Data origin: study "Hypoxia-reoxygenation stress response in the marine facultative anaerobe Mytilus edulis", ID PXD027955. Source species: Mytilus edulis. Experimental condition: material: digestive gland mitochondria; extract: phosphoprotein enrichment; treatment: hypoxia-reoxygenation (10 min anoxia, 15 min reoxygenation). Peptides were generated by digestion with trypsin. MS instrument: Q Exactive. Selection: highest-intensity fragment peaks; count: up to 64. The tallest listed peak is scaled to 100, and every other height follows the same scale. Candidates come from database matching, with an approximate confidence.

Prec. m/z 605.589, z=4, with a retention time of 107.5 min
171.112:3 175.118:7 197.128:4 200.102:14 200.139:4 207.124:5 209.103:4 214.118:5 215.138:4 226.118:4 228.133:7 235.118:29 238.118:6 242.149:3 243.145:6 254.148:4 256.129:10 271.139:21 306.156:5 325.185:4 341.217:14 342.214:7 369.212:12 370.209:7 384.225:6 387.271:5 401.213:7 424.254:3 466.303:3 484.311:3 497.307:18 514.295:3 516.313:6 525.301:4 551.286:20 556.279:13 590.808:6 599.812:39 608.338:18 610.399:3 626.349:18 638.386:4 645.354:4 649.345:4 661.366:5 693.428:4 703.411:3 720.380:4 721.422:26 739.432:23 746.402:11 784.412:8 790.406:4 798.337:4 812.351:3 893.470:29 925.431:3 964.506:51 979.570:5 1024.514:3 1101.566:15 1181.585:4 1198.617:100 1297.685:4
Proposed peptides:
1) EIKPSAIIGAAAVPHAFTEEIVR (prob. 0.99)
Modifications: none
Formula: C110H179N29O32
Calculated monoisotopic mass: 2418.3271 Da
Bonds covered: 14 of 22
Protein match: E1.1.1.40 (MEDL_27420, A0A8S3RWZ8)
Residues: 123-145
Species: Mytilus edulis
Residues the ladder does not order: E1-A6, G9-A10, I21-V22
Peak annotations: [(175.118, "y1 +R"), (387.271, "y3 +IV"), (516.313, "y4 +E"), (645.354, "y5 +E"), (746.402, "y6 +T"), (893.470, "y7 +F"), (964.506, "y8 +A"), (1101.566, "y9 +H"), (551.286, "y9++"), (1198.617, "y10 +P"), (599.812, "y10++"), (1297.685, "y11 +V"), (649.345, "y11++"), (720.380, "y13++ +AA"), (784.412, "y15++ +GA"), (626.349, "b6"), (739.432, "b7 +I"), (1181.585, "y10-NH3"), (590.808, "y10-H2O++"), (608.338, "b6-H2O"), (721.422, "b7-H2O"), (215.138, "a2"), (171.112, "int. IG"), (197.128, "int. VP"), (200.102, "int. GAA"), (207.124, "int. PH-CO"), (209.103, "int. HA"), (214.118, "int. AAA"), (235.118, "int. PH"), (238.118, "int. PSA-H2O"), (242.149, "int. IGA"), (256.129, "int. PSA"), (271.139, "int. GAAA"), (306.156, "int. PHA"), (369.212, "int. PSAI"), (384.225, "int. KPSA")]